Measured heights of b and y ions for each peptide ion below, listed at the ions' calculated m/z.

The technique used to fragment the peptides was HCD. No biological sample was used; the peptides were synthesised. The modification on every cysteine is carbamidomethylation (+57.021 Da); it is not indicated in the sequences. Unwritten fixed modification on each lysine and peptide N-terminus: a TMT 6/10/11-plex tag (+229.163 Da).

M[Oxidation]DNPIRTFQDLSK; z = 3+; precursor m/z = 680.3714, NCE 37
- 376.276 <25> y1
- 463.308 <31> y2
- 492.233 <12> b2
- 576.392 <75> y3
- 606.275 <19> b3
- 691.419 <25> y4
- 717.419 <25> y10 2+
- 732.361 <12> b10 2+
- 774.441 <100> y11 2+
- 819.477 <12> y5
- 831.954 <31> y12 2+
- 966.546 <12> y6
- 1067.593 <12> y7

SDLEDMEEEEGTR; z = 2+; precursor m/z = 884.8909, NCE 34
- 175.119 <55> y1
- 317.202 <20> b1
- 333.188 <54> y3
- 432.229 <100> b2
- 462.231 <38> y4
- 545.313 <15> b3
- 591.273 <25> y5
- 674.356 <26> b4
- 720.316 <27> y6
- 789.383 <97> b5
- 849.358 <8> y7
- 920.423 <26> b6
- 980.399 <90> y8
- 1049.466 <31> b7
- 1095.426 <19> y9
- 1178.508 <20> b8
- 1224.469 <14> y10
- 1307.551 <22> b9
- 1337.553 <54> y11
- 1436.594 <22> b10
- 1452.579 <13> y12
- 1594.663 <9> b12

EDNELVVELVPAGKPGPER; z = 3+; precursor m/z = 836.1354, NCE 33
- 175.119 <9> y1
- 359.213 <4> b1
- 401.214 <1> y3
- 458.236 <1> y4
- 474.240 <13> b2
- 485.288 <2> y7 2+
- 555.289 <17> y5
- 569.333 <42> y9 2+
- 588.283 <7> b3
- 618.867 <6> y10 2+
- 675.409 <3> y11 2+
- 717.325 <52> b4
- 739.930 <1> y12 2+
- 789.464 <2> y13 2+
- 830.409 <67> b5
- 895.541 <1> y15 2+
- 929.478 <59> b6
- 969.568 <5> y7
- 976.559 <2> b14 2+
- 1028.546 <18> b7
- 1040.605 <5> y8
- 1137.658 <100> y9
- 1157.589 <32> b8
- 1166.644 <2> b18 2+
- 1236.726 <12> y10
- 1270.673 <10> b9
- 1349.810 <7> y11
- 1369.741 <4> b10
- 1478.853 <8> y12
- 1577.921 <5> y13
- 1676.990 <2> y14